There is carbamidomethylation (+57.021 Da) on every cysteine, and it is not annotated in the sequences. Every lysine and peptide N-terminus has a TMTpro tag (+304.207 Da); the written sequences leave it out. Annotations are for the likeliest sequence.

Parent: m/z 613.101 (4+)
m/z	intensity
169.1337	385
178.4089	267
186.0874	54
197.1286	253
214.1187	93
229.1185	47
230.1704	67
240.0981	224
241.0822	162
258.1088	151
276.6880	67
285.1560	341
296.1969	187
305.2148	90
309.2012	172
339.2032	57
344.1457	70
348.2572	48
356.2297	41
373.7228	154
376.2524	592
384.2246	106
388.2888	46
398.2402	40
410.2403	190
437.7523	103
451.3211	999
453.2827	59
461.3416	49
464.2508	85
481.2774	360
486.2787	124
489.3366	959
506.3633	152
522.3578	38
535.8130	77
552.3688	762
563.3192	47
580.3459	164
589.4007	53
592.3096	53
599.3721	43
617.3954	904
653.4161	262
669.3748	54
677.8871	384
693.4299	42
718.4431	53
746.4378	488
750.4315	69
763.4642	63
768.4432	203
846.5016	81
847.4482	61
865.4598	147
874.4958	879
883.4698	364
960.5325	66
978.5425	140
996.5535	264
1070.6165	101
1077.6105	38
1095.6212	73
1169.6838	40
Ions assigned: 451.32 -> y_1 +K | 552.37 -> y_2 +T | 276.69 -> y_2²⁺ | 653.42 -> y_3 +T | 768.44 -> y_4 +D | 883.47 -> y_5 +D | 996.55 -> y_6 +I | 1095.62 -> y_7 +V | 376.25 -> b_1 +A | 489.34 -> b_2 +L | 617.40 -> b_3 +Q | 746.44 -> b_4 +E | 874.50 -> b_5 +Q | 1070.62 -> b_7 +PV | 1169.68 -> b_8 +V | 750.43 -> y_4-H2O | 865.46 -> y_5-H2O | 978.54 -> y_6-H2O | 1077.61 -> y_7-H2O | 348.26 -> a_1 | 461.34 -> a_2 | 589.40 -> a_3 | 718.44 -> a_4 | 846.50 -> a_5 | 169.13 -> internal-PV-CO | 186.09 -> internal-NA | 197.13 -> internal-PV | 214.12 -> internal-VN | 229.12 -> internal-ID | 240.10 -> internal-QE-H2O | 258.11 -> internal-QE | 285.16 -> internal-VNA | 296.20 -> internal-PVV | 344.15 -> internal-IDD | 384.22 -> internal-VVNA | 398.24 -> internal-NAVI | 410.24 -> internal-PVVN | 481.28 -> internal-PVVNA | 580.35 -> internal-PVVNAV | 305.21 -> whole tag
Putative IDs:
* ALQEQPVVNAVIDDTTK: 99%
Formula: C95[13C]14H183N23[15N]4O35
Calculated monoisotopic mass: 2448.3721 Da
Backbone bonds with an ion: 14 of 16
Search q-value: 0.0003
Source protein: Dihydrolipoyllysine-residue succinyltransferase component of 2-oxoglutarate dehydrogenase complex, mitochondrial (DLST, P36957)
Location: 291-307
Cleavage: one end was not made by the enzyme

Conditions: Origin (species): Homo sapiens. Experimental condition: strain: HCT116; material: cell lysate; extract: soluble fraction after 48-58 °C heat gradient; multiplexed treatments: water control, O-acetyl-ADP-ribose, ADP-ribose, nicotinamide, NAD, AMP (1 mM each). Enzyme used for proteolysis: trypsin. Fragmentation was carried out by HCD, with Orbitrap Fusion Lumos as the instrument.